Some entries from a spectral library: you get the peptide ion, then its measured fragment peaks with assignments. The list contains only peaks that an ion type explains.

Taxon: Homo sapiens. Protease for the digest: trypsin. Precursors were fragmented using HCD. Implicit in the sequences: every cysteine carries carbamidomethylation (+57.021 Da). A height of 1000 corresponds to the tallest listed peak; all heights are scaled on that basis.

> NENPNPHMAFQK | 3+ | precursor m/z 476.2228
<peaks>
101.0716: 130 [immonium Q]
102.0555: 308 [immonium E]
110.0718: 211 [immonium H]
120.0812: 294 [immonium F]
129.1026: 755 [y1-H2O]
130.0866: 208 [y1-NH3]
147.1130: 359 [y1]
216.0980: 544 [a2]
226.0825: 307 [b2-H2O]
227.0666: 253 [b2-NH3]
244.0930: 469 [b2]
258.1450: 215 [y2-NH3]
275.1711: 97 [y2]
381.1920: 349 [y6 2+]
422.2410: 139 [y3]
429.7186: 561 [y7 2+]
493.2779: 188 [y4]
535.2661: 433 [y9 2+]
584.2684: 165 [int PHMAF]
624.3176: 342 [y5]
712.3231: 103 [int PHMAFQ]
761.3748: 151 [y6]
858.4292: 1000 [y7]
</peaks>
Match confidence: 0.99

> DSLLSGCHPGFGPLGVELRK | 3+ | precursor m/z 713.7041
<peaks>
147.1126: 104 [y1]
173.1286: 112 [int SL-CO]
175.0715: 176 [a2]
183.1491: 131 [int PL-CO]
185.0556: 82 [b2-H2O]
199.1805: 127 [int LL-CO]
201.1232: 125 [int SL]
203.0659: 297 [b2]
211.1439: 106 [int PL]
227.1747: 65 [int LL]
288.1568: 80 [a3]
298.1393: 889 [b3-H2O]
316.1498: 513 [b3]
355.1185: 80 [int GCH]
416.2970: 174 [y3]
429.2332: 86 [b4]
442.1496: 254 [int SGCH]
545.3401: 128 [y4]
635.3694: 197 [y12 2+]
644.4072: 53 [y5]
694.8959: 59 [y13-H2O 2+]
701.4313: 286 [y6]
703.8973: 82 [y13 2+]
704.4048: 85 [y13 2+ 13C]
783.9052: 70 [y14 2+]
812.4238: 258 [y15 2+]
855.9398: 1000 [y16 2+]
903.4839: 73 [y17-H2O 2+]
911.5710: 122 [y8]
912.4789: 520 [y17 2+]
968.5912: 192 [y9]
969.0292: 88 [y18 2+]
1172.6848: 86 [y11]
1269.7328: 936 [y12]
</peaks>
Match confidence: 0.99

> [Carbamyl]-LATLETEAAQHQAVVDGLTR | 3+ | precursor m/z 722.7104
<peaks>
129.1023: 1000 [a1]
157.0972: 693 [b1]
175.1189: 279 [y1]
187.1441: 369 [int TL-CO]
215.1391: 325 [int TL]
228.1342: 863 [b2]
268.1655: 294 [int ATL-H2O]
286.1760: 168 [int ATL]
302.1343: 180 [int TEA]
311.1716: 939 [b3-H2O]
329.1820: 339 [b3]
337.1618: 147 [int AQH]
424.2561: 296 [b4-H2O]
446.2718: 920 [y4]
548.3010: 356 [y10 2+]
561.3004: 211 [y5]
660.3672: 440 [y6]
683.3704: 114 [y13 2+]
738.8801: 164 [y14-H2O 2+]
759.4413: 282 [y7]
798.4095: 511 [y15 2+]
830.4696: 630 [y8]
853.9316: 240 [y16-H2O 2+]
862.9352: 330 [y16 2+]
919.4816: 337 [y17 2+]
958.5347: 591 [y9]
969.9980: 192 [y18 2+]
1095.5911: 709 [y10]
1223.6603: 154 [y11]
1294.7048: 190 [y12]
</peaks>
Match confidence: 0.99